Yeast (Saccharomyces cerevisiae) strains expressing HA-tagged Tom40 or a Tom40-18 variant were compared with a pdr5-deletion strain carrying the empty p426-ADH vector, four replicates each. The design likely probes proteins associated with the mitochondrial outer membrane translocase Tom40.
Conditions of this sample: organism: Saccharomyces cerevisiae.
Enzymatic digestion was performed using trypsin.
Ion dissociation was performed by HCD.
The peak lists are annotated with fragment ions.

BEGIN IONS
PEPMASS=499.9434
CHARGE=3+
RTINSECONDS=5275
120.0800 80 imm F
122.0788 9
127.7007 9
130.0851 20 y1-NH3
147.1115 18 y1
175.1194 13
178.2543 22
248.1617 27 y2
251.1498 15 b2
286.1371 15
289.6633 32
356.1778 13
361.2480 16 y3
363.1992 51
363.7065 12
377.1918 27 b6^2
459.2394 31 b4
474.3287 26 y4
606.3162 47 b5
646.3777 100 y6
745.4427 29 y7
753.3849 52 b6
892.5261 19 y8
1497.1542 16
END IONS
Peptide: LHHAFFVGDILTK
Conf.: 99%
Modifications: none
Calculated monoisotopic mass: 1496.8140 Da
Mass error: -3.7 ppm
Intensity explained: 72%
Bond coverage: 9 of 12
Measured neutral mass: 1496.808 Da
Order taken from the database: L1-H2, H3-A4, G8-D9